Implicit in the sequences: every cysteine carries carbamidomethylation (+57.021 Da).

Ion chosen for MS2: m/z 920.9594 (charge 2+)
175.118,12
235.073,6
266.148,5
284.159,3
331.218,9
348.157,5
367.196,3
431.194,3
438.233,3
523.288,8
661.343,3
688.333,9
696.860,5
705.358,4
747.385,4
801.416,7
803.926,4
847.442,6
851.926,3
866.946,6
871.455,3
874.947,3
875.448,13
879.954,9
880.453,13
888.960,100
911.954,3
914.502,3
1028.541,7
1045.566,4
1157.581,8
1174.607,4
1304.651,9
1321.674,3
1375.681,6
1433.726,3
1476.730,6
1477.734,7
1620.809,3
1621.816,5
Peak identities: 175.118 [y1]; 235.073 [b2]; 284.159 [b3-CH4SO]; 331.218 [y2]; 348.157 [b3]; 431.194 [b4-H2O]; 523.288 [y9++]; 661.343 [y11++]; 688.333 [y6-NH3]; 696.860 [y12++]; 705.358 [y6]; 747.385 [y13++]; 801.416 [y7-NH3]; 803.926 [y14++]; 847.442 [y15++]; 888.960 [p-CH4SO++]; 911.954 [p-H2O++]; 914.502 [y8-NH3]; 1028.541 [y9-NH3]; 1045.566 [y9]; 1157.581 [y10-NH3]; 1174.607 [y10]; 1304.651 [y11-NH3]; 1321.674 [y11]; 1375.681 [y12-NH3]; 1476.730 [y13-NH3]; 1477.734 [y13-NH3 iso1]
Candidate: M[+15.9949]SITAFENLISSAERR, probability 99%
Modifications: oxidation on M1
Formula: C77H129N23O27S
Mass error: -5.8 ppm
Share of listed intensity explained: 77%
Cleavages seen: 10 of 15
Protein: Mg-chelatase subunit ChlI-like protein (Fjoh_4336, A5FBS5)
Precursor neutral mass: 1839.904 Da

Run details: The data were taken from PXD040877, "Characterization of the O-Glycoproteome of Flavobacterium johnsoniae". The sample material stems from Flavobacterium johnsoniae UW101. For digestion, trypsin was used. Data were collected on Orbitrap Fusion Lumos.